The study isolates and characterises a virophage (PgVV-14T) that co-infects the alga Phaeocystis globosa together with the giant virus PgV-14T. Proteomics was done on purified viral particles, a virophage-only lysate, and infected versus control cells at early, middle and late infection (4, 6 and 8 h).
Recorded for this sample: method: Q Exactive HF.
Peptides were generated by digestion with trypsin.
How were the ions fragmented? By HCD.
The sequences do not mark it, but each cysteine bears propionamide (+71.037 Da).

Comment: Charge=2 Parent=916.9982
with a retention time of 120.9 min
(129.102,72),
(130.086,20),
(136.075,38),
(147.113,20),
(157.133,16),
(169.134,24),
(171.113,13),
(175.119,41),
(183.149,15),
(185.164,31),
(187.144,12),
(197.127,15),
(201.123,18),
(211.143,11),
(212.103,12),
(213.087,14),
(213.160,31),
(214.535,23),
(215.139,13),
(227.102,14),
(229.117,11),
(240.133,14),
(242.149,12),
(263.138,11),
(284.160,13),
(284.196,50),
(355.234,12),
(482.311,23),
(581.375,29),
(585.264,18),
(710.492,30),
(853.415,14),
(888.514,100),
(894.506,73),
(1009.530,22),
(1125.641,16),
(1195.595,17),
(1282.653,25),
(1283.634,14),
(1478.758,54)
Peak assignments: 175.119 [y1]; 482.311 [y4]; 581.375 [y5]; 894.506 [y8]; 1009.530 [y9]; 1195.595 [y10]; 1282.653 [y11]; 1478.758 [y13]; 213.160 [b2]; 284.196 [b3]; 355.234 [b4]; 185.164 [a2]; 169.134 [internal PV-28]; 171.113 [internal VA]; 183.149 [internal PL-28]; 197.127 [internal PV]; 211.143 [internal PL]; 213.087 [internal DP]; 240.133 [internal AAP]; 242.149 [internal VAA]; 284.160 [internal PVS]; 585.264 [internal PVSWD]
Peptide: LVAAPVSWDPTDVPLPR
Posterior probability: 99%
Mods: none | Elemental formula: C85H133N21O24 | Error: -0.8 ppm | Bond coverage: 10 of 16 | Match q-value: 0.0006 | From protein: Peptidase S49 N-terminal proteobacteria domain-containing protein (PANT1444_LOCUS17443, A0A7S0HWS2) | Protein positions: 81-97 | Observed mass: 1831.982 Da | Order not shown by the fragments: L1-V2, P5-V6, P10-D12, P14-P16